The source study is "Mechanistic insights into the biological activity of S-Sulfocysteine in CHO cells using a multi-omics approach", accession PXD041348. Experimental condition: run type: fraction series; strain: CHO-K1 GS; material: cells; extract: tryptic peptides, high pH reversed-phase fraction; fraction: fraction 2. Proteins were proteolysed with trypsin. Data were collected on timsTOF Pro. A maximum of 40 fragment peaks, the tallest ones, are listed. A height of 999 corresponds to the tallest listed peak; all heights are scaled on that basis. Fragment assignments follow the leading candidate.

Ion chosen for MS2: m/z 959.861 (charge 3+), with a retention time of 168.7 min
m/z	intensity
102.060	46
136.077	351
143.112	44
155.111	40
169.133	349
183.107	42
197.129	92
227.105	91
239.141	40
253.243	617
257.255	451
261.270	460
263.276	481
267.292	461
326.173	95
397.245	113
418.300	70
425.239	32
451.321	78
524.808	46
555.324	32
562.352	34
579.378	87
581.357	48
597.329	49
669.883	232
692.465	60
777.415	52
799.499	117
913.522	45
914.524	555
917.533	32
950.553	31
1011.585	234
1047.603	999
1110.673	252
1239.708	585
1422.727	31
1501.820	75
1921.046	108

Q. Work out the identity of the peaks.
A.
mz,ion
451.321,y1 +K[+304.2071]
579.378,y2 +Q
692.465,y3 +L
950.553,y5 +EE
1047.603,y6 +P
418.300,b1 +[+304.2071]-L
799.499,b6
914.524,b7 +D
1011.585,b8 +P
1239.708,b10 +VE
1501.820,b12 +VY
562.352,y2-NH3
169.133,internal PV-CO
197.129,internal PV
227.105,internal PE
326.173,internal LDP
425.239,internal LDPV
136.077,imm. Y

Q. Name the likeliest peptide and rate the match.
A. [+304.2071]-LGPGGLDPVEVYESLPEELQK[+304.2071]
Match probability: 0.99
Runners-up: none close

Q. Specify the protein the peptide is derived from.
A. Hsp90 co-chaperone Cdc37 (Cdc37, A0A9J7GWX8), residues 337 to 357 (shared; other genes: 1).

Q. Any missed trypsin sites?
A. There are none.

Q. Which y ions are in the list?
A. y1, y2, y3, y5 and y6.

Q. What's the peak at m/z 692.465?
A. m/z 692.465 is assigned as y3, that is, the last 3 residues (LQK), charge 1+.